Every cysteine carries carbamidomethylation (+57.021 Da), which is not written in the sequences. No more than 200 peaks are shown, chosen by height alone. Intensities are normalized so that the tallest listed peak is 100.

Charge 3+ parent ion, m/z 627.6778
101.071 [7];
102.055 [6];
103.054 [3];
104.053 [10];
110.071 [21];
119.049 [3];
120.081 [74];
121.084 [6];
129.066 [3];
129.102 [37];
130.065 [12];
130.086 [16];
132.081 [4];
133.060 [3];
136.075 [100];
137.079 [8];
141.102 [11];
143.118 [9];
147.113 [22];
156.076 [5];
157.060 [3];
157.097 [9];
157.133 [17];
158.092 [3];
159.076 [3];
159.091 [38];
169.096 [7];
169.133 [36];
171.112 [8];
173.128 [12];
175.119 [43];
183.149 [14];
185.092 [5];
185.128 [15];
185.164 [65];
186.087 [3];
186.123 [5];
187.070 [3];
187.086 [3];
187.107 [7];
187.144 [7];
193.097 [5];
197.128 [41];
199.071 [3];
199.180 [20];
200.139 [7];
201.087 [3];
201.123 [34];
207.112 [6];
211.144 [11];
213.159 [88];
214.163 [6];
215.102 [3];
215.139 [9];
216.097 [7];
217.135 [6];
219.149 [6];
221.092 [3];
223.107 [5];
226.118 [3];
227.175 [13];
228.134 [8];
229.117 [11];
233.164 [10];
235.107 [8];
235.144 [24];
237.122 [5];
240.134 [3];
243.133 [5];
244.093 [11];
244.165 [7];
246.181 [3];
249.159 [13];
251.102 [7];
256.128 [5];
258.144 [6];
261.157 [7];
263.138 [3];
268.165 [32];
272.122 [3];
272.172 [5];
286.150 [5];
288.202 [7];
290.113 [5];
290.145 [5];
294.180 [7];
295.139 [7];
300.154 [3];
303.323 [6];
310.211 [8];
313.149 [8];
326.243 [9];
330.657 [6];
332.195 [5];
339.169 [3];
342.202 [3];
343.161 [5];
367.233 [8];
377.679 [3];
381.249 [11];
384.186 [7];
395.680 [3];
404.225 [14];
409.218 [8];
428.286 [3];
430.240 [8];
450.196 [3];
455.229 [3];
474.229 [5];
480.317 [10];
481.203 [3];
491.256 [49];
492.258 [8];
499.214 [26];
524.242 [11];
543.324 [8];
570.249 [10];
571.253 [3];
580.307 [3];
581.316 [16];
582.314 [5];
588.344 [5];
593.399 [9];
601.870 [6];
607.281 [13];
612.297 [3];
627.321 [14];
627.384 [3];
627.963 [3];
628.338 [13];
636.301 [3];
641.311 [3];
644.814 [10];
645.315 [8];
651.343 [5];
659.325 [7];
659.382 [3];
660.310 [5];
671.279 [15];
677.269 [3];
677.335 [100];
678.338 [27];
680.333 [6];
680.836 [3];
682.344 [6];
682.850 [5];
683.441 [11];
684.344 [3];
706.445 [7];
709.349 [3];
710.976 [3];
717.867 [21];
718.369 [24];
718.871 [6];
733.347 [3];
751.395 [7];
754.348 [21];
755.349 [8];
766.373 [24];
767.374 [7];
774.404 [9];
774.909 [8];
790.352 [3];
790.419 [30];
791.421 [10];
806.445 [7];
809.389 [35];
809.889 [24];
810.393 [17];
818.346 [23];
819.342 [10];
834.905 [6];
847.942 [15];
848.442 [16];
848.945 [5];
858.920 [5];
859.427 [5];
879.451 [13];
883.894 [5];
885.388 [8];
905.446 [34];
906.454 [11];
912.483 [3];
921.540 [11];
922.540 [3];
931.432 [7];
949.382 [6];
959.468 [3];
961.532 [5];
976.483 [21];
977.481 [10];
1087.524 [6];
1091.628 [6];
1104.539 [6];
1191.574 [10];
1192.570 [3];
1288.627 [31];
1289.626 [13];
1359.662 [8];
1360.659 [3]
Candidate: IIVPVAPSQADIWSTQR
Conf.: 99%
Modified residues: none; Formula: C85H137N23O25; Calculated mass: 1880.0156 Da; Error: -2.1 ppm; Backbone bonds with an ion: 13 of 16; Order not fixed by the main ion series: P4-V5, T15-Q16
Identified fragments: 101.071 [immonium Q], 158.092 [y1-NH3], 159.091 [immonium W], 175.119 [y1], 199.180 [a2], 227.175 [b2], 256.128 [int APS], 268.165 [int PVA], 286.150 [y2-NH3], 295.139 [int PSQ-H2O], 300.154 [int ADI], 310.211 [int IVP], 313.149 [int PSQ], 326.243 [b3], 330.657 [y5-NH3^2], 339.169 [y5^2], 367.233 [int VPVA], 384.186 [int APSQ], 404.225 [y3], 474.229 [y4-NH3], 491.256 [y4], 492.258 [y4 M+1], 499.214 [int PSQAD], 580.307 [int PVAPSQ], 593.399 [b6], 612.297 [int PSQADI], 636.301 [y11-NH3^2], 644.814 [y11^2], 645.315 [y11^2 M+1], 659.325 [y5-H2O], 660.310 [y5-NH3], 677.335 [y5], 678.338 [y5 M+1], 680.333 [y12^2], 680.836 [y12^2 M+1], 790.419 [y6], 791.421 [y6 M+1], 905.446 [y7], 906.454 [y7 M+1], 976.483 [y8], 977.481 [y8 M+1], 1087.524 [y9-NH3], 1104.539 [y9], 1191.574 [y10], 1192.570 [y10 M+1], 1288.627 [y11], 1289.626 [y11 M+1], 1359.662 [y12], 1360.659 [y12 M+1]

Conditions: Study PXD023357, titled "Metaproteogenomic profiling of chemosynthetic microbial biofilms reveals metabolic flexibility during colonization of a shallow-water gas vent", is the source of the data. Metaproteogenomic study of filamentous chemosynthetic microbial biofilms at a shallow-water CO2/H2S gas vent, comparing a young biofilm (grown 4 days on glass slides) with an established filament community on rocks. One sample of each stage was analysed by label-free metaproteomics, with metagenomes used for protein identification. Recorded for this sample: organism: microbial mat metagenome (Epsilon- and Gammaproteobacteria); material: filamentous microbial biofilm; setting: shallow-water marine gas vent, about 3 m depth; extract: total protein, Laemmli buffer and urea, in-gel trypsin digest; method: label-free nanoLC-MS/MS, C18, Q Exactive HF, data-dependent acquisition. Digested with trypsin.